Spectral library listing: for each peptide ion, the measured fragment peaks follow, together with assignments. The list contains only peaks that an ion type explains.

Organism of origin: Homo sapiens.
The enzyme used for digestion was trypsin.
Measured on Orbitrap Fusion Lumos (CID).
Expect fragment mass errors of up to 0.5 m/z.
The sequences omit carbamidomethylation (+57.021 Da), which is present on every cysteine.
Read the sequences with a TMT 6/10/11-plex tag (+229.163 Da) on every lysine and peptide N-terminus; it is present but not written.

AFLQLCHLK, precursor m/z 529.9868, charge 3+
    313.8 (rel. int. 39) y3^2
    345.2 (rel. int. 8) b4^2
    376.3 (rel. int. 100) y1
    377.3 (rel. int. 7) y1+i
    393.8 (rel. int. 26) y4^2
    401.9 (rel. int. 8) b5^2
    448.2 (rel. int. 13) b2
    450.3 (rel. int. 14) y5^2
    489.3 (rel. int. 93) y2
    490.3 (rel. int. 19) y2+i
    514.3 (rel. int. 19) y6^2
    524.1 (rel. int. 27) precursor-H2O^3
    550.4 (rel. int. 55) b7^2
    561.3 (rel. int. 21) b3
    606.9 (rel. int. 33) b8^2
    626.4 (rel. int. 63) y3
    627.4 (rel. int. 9) y3+i
    644.4 (rel. int. 5) y8^2
    689.4 (rel. int. 63) b4
    690.3 (rel. int. 10) b4+i
    786.4 (rel. int. 20) y4
    802.5 (rel. int. 47) b5
    803.5 (rel. int. 7) b5+i
    899.5 (rel. int. 6) y5
    962.5 (rel. int. 42) b6
    963.4 (rel. int. 9) b6+i
Posterior probability: 99%

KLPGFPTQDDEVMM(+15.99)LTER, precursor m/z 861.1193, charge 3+
    501.5 (rel. int. 89) b5^2
    664.6 (rel. int. 30) b8^2
    700.6 (rel. int. 40) b2
    722.4 (rel. int. 100) b9^2
    797.5 (rel. int. 74) b3
    844.4 (rel. int. 49) b11^2
    893.7 (rel. int. 50) b12^2
    959.2 (rel. int. 41) b13^2
    1001.6 (rel. int. 63) b5
    1002.6 (rel. int. 35) b5+i
Posterior probability: 95%

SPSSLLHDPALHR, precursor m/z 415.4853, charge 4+
    297.4 (rel. int. 78) y5^2
    312.2 (rel. int. 9) y2
    425.3 (rel. int. 11) y3
    480.0 (rel. int. 20) y8^2
    524.9 (rel. int. 8) b8-H2O^2
    534.0 (rel. int. 100) b8^2
    536.4 (rel. int. 18) y9^2
Posterior probability: 99%

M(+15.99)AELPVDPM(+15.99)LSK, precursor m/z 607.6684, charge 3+
    376.2 (rel. int. 15) y1
    411.0 (rel. int. 100) y5^2
    463.3 (rel. int. 15) y2
    464.3 (rel. int. 5) y2+i
    468.5 (rel. int. 12) y6^2
    501.4 (rel. int. 6) b7^2
    549.9 (rel. int. 3) b8^2
    566.6 (rel. int. 20) y8^2
    576.4 (rel. int. 7) y3
    577.4 (rel. int. 8) b3
    680.2 (rel. int. 12) b10^2
    690.4 (rel. int. 11) b4
    691.4 (rel. int. 6) b4+i
    820.5 (rel. int. 3) y5
    886.5 (rel. int. 6) b6
    1001.5 (rel. int. 20) b7
Posterior probability: 99%